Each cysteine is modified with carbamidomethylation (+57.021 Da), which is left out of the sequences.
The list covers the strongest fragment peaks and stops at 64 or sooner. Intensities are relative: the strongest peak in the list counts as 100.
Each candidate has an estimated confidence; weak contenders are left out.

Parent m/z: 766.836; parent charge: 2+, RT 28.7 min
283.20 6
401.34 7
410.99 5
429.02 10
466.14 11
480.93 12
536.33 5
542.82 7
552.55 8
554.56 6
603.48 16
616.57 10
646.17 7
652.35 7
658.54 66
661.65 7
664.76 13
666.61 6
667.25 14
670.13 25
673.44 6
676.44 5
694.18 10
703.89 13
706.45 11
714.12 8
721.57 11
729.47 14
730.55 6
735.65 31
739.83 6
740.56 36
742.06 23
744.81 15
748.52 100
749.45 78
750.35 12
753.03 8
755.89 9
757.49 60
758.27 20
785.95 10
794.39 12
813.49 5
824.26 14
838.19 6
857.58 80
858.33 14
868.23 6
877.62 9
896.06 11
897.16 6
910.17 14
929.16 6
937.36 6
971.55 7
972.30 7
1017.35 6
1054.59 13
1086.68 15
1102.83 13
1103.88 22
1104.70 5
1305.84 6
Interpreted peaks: 658.54 y5+ | 729.47 y6+ +A | 857.58 y7+ +Q | 1086.68 y9+ +ND | 676.44 b6+ | 757.49 precursor-H2O++ | 730.55 y6+ isotope
Putative IDs: {"EGLM[Oxidation]NDQAPQEER": 0.98}
Modifications: oxidation on M4; Chemical formula: C60H97N19O26S; Monoisotopic mass: 1531.6573 Da; Bonds covered: 4 of 12; Protein's organism: Trypanosoma brucei; Measured neutral mass: 1531.657 Da

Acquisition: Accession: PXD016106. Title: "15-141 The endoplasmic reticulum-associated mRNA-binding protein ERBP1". In terms of species, the sample is from Trypanosoma brucei. Sample conditions: material: bloodstream-form cells, affinity-purified protein complexes; extract: tandem affinity purification eluate. Proteins were subjected to digestion with trypsin. Run on LTQ Orbitrap, fragmented with CID. The fragment scans are low resolution (about ±0.5 m/z).